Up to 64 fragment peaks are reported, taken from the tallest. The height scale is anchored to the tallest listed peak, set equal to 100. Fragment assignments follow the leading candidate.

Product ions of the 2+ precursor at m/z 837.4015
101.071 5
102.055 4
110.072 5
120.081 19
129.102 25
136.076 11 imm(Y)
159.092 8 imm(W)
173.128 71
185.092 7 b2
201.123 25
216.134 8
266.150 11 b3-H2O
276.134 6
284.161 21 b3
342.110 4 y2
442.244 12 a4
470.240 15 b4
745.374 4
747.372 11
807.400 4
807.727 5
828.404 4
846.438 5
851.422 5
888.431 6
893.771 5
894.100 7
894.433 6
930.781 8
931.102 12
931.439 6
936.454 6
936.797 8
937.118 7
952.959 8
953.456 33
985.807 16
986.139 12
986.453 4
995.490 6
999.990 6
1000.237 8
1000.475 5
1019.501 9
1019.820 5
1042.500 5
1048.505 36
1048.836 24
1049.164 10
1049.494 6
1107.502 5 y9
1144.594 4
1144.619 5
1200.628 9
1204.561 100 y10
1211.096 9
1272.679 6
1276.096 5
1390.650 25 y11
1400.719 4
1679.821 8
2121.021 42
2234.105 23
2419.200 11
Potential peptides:
- PSVWPGPC[+57.0215]RPVVC[+57.0215]Y - 0.90
PTMs: carbamidomethylation on C8 and carbamidomethylation on C13; Calculated mass: 1672.7854 Da; Precursor error: +1.8 ppm; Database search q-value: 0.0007; Source protein: Small proline-rich protein 2A1 (Sprr2a1, Q9CQK8); Protein positions: 47-60; Precursor neutral mass: 1672.788 Da

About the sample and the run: Origin (species): Mus musculus. Sample conditions: extract: 80% acetonitrile supernatant, HLB solid phase extraction, reduced and alkylated peptides. Keep in mind that nobody digested this sample with a protease before measuring it. Data acquired on Q Exactive.